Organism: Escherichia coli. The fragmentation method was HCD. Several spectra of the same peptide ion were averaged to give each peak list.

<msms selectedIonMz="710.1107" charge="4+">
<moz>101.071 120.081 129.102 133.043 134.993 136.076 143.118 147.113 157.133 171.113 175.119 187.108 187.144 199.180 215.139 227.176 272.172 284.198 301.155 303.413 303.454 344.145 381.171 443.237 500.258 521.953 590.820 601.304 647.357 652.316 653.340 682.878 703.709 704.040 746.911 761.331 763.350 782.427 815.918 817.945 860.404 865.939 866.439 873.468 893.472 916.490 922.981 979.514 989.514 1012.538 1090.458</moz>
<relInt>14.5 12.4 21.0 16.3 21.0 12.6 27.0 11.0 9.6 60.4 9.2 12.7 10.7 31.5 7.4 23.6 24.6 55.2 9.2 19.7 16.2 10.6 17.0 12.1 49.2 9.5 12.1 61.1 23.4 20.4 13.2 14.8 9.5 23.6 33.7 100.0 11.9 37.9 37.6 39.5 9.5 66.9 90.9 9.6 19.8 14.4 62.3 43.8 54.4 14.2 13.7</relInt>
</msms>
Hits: {"DVGVRKEDIPALAQAALDDVC(cam)TGGNPR": "firm"}
Monoisotopic mass: 2836.4138 Da
Explained intensity: 44%
Bond coverage: 15 of 26
Source protein: Lactaldehyde reductase (fucO, P0A9S1)
Residues: 341-367
Residues whose order the peaks leave open: D1-I9, P10-A11, G24-N25
Fragment annotation: {"175.12": "y1", "272.17": "y2", "443.24": "y4", "500.26": "y5", "601.30": "y6", "301.16": "y6(2+)", "761.33": "y7", "381.17": "y7(2+)", "860.40": "y8", "1090.46": "y10", "1012.54": "b9", "590.82": "b11(2+)", "647.36": "b12(2+)", "682.88": "b13(2+)", "746.91": "b14(2+)", "782.43": "b15(2+)", "521.95": "b15(3+)", "817.95": "b16(2+)", "989.51": "b19(2+)", "187.11": "a2", "344.15": "internal LDD", "101.07": "imm Q", "133.04": "imm C(cam)"}